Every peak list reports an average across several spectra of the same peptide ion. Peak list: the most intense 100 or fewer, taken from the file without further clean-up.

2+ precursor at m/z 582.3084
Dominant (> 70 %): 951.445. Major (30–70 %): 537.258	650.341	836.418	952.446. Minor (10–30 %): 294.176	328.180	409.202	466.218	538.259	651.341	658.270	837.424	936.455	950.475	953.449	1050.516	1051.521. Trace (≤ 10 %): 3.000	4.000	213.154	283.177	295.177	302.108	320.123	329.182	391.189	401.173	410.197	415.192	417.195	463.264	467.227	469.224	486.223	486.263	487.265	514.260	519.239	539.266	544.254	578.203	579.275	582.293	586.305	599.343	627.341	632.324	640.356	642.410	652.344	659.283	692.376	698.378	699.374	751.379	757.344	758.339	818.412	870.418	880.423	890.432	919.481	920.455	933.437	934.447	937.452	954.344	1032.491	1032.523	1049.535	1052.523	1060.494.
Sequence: IVDWLAGN[+0.9840]FK, 0.99
Modifications: deamidation on N8
Theoretical neutral mass: 1162.6023 Da
Matched intensity: 78%
Cleavages seen: 8 of 9
Residues whose order the peaks leave open: F9-K10
Explained peaks: 951.445 -> y8 | 952.446 -> y8+i | 537.258 -> y5 | 836.418 -> y7 | 650.341 -> y6 | 1050.516 -> y9 | 953.449 -> y8+2i | 837.424 -> y7+i | 651.341 -> y6+i | 466.218 -> y4 | 294.176 -> y2 | 1051.521 -> y9+i | 538.259 -> y5+i | 409.202 -> y3 | 328.180 -> b3 | 514.260 -> b4 | 582.293 -> precursor^2 | 1052.523 -> y9+2i | 415.192 -> int DWL | 486.263 -> a4 | 627.341 -> b5 | 302.108 -> int DW | 295.177 -> y2+i | 1032.491 -> y9-H2O | 539.266 -> y5+2i | 401.173 -> int VDW | 652.344 -> y6+2i | 213.154 -> b2 | 486.223 -> int DWLA | 320.123 -> int GN[+0.9840]F | 870.418 -> b8 | 410.197 -> y7-NH3^2 | 698.378 -> b6 | 391.189 -> y3-H2O | 467.227 -> y8-H2O^2 | 934.447 -> y8-H2O+i | 933.437 -> y8-H2O | 699.374 -> b6+i | 599.343 -> a5

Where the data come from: In terms of species, the sample is from Zea mays. Acquired with CID fragmentation.